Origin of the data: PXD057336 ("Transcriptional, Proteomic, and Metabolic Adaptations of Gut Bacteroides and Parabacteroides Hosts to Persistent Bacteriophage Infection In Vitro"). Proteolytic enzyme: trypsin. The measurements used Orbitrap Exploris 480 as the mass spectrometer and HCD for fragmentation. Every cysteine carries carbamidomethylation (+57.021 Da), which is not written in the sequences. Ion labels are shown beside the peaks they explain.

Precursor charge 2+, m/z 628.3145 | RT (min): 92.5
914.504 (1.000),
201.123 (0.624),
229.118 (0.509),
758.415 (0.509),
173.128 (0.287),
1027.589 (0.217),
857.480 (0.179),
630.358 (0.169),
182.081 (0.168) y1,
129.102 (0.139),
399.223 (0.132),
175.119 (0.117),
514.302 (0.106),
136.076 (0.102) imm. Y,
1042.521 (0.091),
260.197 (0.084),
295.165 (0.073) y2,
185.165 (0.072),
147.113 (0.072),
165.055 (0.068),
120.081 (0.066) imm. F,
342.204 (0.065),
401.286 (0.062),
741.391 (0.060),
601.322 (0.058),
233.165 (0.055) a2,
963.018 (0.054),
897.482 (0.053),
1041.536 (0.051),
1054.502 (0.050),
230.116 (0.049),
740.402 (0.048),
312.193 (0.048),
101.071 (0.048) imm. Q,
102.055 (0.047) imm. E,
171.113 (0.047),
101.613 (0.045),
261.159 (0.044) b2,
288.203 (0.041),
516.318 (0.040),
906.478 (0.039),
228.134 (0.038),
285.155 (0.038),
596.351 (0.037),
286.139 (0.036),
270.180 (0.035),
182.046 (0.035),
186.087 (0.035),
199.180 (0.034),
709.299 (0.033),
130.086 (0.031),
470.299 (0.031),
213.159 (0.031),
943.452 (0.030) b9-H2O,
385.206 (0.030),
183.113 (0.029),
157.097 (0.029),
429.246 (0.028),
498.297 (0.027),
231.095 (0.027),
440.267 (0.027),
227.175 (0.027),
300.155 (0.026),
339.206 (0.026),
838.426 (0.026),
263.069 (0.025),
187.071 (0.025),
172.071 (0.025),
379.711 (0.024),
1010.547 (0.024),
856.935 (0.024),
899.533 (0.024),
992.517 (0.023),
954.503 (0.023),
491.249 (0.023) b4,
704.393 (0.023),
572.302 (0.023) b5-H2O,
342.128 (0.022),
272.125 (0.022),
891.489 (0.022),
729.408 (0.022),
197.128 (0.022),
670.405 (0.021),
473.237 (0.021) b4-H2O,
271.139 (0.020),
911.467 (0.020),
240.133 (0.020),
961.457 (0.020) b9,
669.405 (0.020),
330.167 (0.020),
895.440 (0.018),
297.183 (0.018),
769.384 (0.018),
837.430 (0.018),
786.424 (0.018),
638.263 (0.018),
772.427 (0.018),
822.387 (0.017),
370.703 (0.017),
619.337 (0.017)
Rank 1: LFTEVGQGELY
Posterior probability: 90%
PTMs: none
Chemical formula: C58H86N12O19
Bond coverage: 4 of 10
Measured neutral mass: 1254.614 Da
Probably co-isolated: DLLGVQNDLLR, 2+, precursor 628.35. Ions: 175.119 = y1, 229.118 = b2, 288.203 = y2, 342.204 = b3, 399.223 = b4, 401.286 = y3, 630.358 = y5, 758.415 = y6, 857.480 = y7, 914.504 = y8, 1027.589 = y9